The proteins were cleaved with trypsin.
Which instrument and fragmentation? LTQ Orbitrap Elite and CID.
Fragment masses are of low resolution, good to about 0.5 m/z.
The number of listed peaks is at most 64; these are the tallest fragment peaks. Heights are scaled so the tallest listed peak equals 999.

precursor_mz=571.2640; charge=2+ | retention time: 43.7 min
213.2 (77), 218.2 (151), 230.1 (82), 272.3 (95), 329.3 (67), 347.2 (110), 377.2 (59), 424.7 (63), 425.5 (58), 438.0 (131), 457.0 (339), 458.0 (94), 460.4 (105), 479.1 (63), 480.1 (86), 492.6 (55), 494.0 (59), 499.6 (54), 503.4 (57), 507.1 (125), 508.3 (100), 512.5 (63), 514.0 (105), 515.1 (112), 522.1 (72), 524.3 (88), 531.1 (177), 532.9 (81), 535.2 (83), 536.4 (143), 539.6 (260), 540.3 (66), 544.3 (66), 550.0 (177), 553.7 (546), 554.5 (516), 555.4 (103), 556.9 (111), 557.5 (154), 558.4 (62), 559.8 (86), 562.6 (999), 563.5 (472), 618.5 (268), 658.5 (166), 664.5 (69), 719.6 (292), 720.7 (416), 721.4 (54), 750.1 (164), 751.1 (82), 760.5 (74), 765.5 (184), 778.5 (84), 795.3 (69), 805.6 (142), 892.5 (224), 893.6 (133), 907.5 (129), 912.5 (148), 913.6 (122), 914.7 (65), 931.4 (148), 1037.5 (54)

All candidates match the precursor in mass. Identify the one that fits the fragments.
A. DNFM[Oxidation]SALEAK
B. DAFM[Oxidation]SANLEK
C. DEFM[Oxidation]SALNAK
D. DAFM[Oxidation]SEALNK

The answer is DNFM[Oxidation]SALEAK, option A. b and y ions matched to peaks: 13 for A, 2 for B, 4 for C and 1 for D.

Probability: 99%
Assigned peaks: parent-18^2 = 562.6, y8^2 = 457.0, y6 = 618.5, y7 = 765.5, y2 = 218.2, y8 = 912.5, b8-17 = 907.5, b4-17 = 507.1, y3 = 347.2, y4 = 460.4, y9^2 = 514.0, b4 = 524.3, b7-17 = 778.5, b2 = 230.1, b2-17 = 213.2, b7 = 795.3, y3-18 = 329.3, b3 = 377.2